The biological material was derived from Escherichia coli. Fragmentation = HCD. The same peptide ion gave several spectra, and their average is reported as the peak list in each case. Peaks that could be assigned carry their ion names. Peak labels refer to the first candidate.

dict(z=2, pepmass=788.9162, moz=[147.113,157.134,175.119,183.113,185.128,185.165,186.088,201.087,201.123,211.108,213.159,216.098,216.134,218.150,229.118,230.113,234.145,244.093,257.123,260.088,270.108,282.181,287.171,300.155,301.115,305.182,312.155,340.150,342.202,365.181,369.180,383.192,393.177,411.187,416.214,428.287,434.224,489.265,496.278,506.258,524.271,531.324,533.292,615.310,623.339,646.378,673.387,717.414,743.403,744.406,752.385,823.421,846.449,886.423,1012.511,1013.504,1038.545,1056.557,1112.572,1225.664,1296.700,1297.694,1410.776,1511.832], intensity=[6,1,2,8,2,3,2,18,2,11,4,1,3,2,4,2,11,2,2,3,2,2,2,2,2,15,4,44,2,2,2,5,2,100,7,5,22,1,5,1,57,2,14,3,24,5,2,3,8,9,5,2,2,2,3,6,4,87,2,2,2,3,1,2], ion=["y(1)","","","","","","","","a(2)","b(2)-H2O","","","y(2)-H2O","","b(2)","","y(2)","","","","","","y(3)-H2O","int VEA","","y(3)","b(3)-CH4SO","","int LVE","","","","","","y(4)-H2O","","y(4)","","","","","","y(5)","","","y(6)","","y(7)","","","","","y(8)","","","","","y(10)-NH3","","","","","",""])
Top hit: IDM(ox)KQVEALVEASK (firm)
PTMs: oxidation on M3 | Formula: C67H117N17O24S | Calculated mass: 1575.8178 Da | Bond coverage: 9 of 13 | Stretches of unproven order: I1-D2, M3-V6